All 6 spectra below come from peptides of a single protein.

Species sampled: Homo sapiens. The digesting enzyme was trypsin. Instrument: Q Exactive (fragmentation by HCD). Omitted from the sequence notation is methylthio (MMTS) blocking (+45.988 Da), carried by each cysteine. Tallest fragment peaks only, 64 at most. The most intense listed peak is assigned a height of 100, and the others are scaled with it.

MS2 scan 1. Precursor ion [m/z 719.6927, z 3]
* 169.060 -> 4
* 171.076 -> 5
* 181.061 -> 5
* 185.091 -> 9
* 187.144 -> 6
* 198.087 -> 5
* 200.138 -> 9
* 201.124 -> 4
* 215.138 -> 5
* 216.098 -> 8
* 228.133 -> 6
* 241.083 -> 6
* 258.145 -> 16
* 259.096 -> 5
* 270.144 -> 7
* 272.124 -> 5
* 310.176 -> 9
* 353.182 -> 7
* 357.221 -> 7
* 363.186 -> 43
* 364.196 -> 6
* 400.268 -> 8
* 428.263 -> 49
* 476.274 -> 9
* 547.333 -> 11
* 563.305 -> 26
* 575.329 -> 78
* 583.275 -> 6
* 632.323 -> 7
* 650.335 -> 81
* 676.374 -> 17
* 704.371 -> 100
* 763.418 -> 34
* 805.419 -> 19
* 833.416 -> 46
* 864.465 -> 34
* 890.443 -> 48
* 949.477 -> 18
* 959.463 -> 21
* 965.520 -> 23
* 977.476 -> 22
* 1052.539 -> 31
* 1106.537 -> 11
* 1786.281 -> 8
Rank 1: RSLAFEEGSQSTTISSLSEK, probability 99%
Annotation: 187.144 (internal-TI-28); 198.087 (internal-SQ-18); 201.124 (internal-SL); 215.138 (internal-TI); 216.098 (internal-SQ); 258.145 (y2-18); 357.221 (b3); 363.186 (y3); 400.268 (a4); 428.263 (b4); 476.274 (y4); 547.333 (a5); 563.305 (y5); 575.329 (b5); 632.323 (y6-18); 650.335 (y6); 676.374 (a6); 704.371 (b6); 763.418 (y7); 805.419 (a7); 833.416 (b7); 864.465 (y8); 890.443 (b8); 949.477 (a9); 959.463 (b9-18); 965.520 (y9); 977.476 (b9); 1052.539 (y10)

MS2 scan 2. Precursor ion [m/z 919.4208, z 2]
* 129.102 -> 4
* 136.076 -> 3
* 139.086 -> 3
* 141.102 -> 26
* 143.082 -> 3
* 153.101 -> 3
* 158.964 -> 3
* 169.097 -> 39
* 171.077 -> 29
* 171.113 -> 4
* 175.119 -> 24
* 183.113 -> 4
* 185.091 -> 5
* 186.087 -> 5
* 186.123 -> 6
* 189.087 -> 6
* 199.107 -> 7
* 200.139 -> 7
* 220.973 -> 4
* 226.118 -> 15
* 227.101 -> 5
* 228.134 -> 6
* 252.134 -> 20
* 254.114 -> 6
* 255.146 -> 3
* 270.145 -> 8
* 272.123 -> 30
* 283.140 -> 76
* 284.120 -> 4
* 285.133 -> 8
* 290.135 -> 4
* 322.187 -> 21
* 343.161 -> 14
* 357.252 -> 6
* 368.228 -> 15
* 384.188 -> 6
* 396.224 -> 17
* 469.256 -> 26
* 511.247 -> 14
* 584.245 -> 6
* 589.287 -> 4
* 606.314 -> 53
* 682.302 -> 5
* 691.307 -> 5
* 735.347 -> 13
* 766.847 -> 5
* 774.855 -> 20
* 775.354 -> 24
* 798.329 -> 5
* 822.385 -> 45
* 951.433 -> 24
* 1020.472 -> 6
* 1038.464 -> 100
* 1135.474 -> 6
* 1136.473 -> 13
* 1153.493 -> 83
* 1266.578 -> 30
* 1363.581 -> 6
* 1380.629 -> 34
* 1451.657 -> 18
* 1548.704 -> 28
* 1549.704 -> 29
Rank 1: STTPANLDSESEHFFR, probability 99%
Annotation: 141.102 (internal-PA-28); 169.097 (internal-PA); 171.077 (b2-18); 171.113 (internal-TP-28); 175.119 (y1); 186.087 (internal-AN); 189.087 (b2); 199.107 (internal-TP); 200.139 (internal-NL-28); 228.134 (internal-NL); 252.134 (internal-TPA-18); 270.145 (internal-TPA); 272.123 (b3-18); 283.140 (internal-PAN); 285.133 (internal-HF); 290.135 (b3); 322.187 (y2); 343.161 (internal-NLD); 384.188 (internal-TPAN); 396.224 (internal-PANL); 469.256 (y3); 589.287 (y4-17); 606.314 (y4); 682.302 (y11-17^2); 774.855 (y13^2); 775.354 (y13^2 iso1); 822.385 (y6); 951.433 (y7); 1038.464 (y8); 1135.474 (y9-18); 1136.473 (y9-17); 1153.493 (y9); 1266.578 (y10); 1363.581 (y11-17); 1380.629 (y11); 1451.657 (y12); 1548.704 (y13); 1549.704 (y13 iso1)

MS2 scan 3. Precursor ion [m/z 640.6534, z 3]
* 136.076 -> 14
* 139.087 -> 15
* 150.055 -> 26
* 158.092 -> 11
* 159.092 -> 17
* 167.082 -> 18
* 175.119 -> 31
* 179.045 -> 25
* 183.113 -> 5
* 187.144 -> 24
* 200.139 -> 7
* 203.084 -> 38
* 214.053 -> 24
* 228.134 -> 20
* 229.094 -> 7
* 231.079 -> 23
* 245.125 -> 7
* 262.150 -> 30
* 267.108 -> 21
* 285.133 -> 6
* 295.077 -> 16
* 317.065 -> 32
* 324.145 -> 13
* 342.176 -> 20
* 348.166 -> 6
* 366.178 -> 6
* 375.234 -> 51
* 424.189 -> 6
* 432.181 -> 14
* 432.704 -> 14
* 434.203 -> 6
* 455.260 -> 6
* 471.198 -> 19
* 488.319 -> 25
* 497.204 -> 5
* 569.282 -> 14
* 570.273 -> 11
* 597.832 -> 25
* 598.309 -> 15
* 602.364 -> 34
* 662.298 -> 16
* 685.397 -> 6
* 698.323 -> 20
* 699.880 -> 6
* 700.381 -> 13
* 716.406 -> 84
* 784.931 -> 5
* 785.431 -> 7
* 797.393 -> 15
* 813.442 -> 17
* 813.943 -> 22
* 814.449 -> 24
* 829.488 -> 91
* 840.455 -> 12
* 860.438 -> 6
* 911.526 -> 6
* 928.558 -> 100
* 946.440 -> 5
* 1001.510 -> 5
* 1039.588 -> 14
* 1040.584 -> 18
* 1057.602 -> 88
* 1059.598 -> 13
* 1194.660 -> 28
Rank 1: M(ox)M(ox)GGLGFHEVLNNLISR, probability 99%
Annotation: 158.092 (y1-17); 175.119 (y1); 200.139 (internal-LN-28); 228.134 (internal-LN); 229.094 (internal-NN); 231.079 (b2-64); 245.125 (y2-17); 262.150 (y2); 267.108 (internal-HE); 285.133 (internal-FH); 295.077 (b2); 342.176 (internal-LNN); 348.166 (internal-HEV-18); 366.178 (internal-HEV); 375.234 (y3); 432.181 (b8^2); 455.260 (internal-LNNL); 471.198 (internal-GFHE); 488.319 (y4); 597.832 (y10^2); 602.364 (y5); 662.298 (b7-64); 699.880 (y12^2); 716.406 (y6); 784.931 (y14^2); 785.431 (y14^2 iso1); 813.442 (y15^2); 813.943 (y15^2 iso1); 814.449 (y15^2 iso2); 829.488 (y7); 911.526 (y8-17); 928.558 (y8); 1039.588 (y9-18); 1040.584 (y9-18 iso1); 1057.602 (y9); 1194.660 (y10)

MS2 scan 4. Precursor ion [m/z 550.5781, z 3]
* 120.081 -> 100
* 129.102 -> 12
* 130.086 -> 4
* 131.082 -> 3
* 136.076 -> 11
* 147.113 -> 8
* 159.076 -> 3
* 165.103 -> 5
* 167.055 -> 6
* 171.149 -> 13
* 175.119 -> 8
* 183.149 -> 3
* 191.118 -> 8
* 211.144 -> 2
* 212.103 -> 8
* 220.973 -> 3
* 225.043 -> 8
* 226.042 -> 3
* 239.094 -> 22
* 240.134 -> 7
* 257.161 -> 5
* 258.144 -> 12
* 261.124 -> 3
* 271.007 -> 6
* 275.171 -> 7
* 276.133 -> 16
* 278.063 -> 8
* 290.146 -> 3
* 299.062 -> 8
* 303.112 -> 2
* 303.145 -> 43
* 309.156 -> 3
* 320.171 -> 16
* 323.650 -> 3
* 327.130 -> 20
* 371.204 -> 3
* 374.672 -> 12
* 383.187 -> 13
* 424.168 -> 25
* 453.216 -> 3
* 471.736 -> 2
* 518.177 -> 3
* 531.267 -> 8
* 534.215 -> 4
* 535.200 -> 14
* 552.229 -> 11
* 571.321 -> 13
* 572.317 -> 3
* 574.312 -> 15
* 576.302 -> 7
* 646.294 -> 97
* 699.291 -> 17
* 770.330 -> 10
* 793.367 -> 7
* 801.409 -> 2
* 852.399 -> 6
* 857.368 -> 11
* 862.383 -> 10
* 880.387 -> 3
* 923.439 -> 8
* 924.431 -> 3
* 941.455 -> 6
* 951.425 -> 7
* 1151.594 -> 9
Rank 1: YRPNDFSAFQCQK, probability 99%
Annotation: 120.081 (immonium F); 129.102 (y1-18); 130.086 (y1-17); 131.082 (internal-SA-28); 136.076 (immonium Y); 147.113 (y1); 159.076 (internal-SA); 212.103 (internal-PN); 257.161 (y2-18); 258.144 (y2-17); 275.171 (y2); 276.133 (internal-FQ); 278.063 (internal-QC); 303.145 (b2-17); 320.171 (b2); 323.650 (b5^2); 327.130 (internal-PND); 424.168 (y3); 453.216 (internal-FSAF); 531.267 (b4); 534.215 (y4-18); 535.200 (y4-17); 552.229 (y4); 646.294 (b5); 699.291 (y5); 770.330 (y6); 793.367 (b6); 852.399 (a7); 857.368 (y7); 862.383 (b7-18); 880.387 (b7); 923.439 (a8); 951.425 (b8)

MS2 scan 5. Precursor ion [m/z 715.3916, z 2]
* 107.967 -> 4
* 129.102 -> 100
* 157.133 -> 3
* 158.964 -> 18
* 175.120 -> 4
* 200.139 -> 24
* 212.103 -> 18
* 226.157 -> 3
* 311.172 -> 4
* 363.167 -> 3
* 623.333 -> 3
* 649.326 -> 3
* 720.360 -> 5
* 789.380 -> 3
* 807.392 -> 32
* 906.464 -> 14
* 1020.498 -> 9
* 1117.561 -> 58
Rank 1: IAKPNVSASTQASR, probability 99%
Annotation: 157.133 (a2); 175.120 (y1); 200.139 (internal-AK); 212.103 (internal-PN); 226.157 (internal-KP); 311.172 (internal-PNV); 623.333 (y12^2); 649.326 (y6); 720.360 (y7); 789.380 (y8-18); 807.392 (y8); 906.464 (y9); 1020.498 (y10); 1117.561 (y11)

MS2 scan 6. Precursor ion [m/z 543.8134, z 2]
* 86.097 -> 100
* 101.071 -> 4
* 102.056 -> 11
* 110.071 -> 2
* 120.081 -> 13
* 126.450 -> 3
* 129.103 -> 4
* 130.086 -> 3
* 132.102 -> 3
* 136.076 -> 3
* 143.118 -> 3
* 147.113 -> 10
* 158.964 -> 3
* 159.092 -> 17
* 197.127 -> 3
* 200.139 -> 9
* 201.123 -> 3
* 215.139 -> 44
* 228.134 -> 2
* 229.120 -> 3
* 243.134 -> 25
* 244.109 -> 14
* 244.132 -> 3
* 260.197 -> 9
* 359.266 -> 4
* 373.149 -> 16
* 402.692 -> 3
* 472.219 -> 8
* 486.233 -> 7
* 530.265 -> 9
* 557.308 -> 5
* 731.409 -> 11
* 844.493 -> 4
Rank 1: IELGWEVIK, probability 98%
Annotation: 86.097 (immonium L/I); 102.056 (immonium E); 129.103 (y1-18); 130.086 (y1-17); 147.113 (y1); 159.092 (immonium W); 201.123 (internal-EV-28); 215.139 (a2); 229.120 (internal-EV); 243.134 (b2); 244.109 (internal-GW); 260.197 (y2); 359.266 (y3); 373.149 (internal-GWE); 472.219 (internal-GWEV); 486.233 (internal-ELGW); 731.409 (y6); 844.493 (y7)

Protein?
Serine-protein kinase ATM (ATM, Q13315).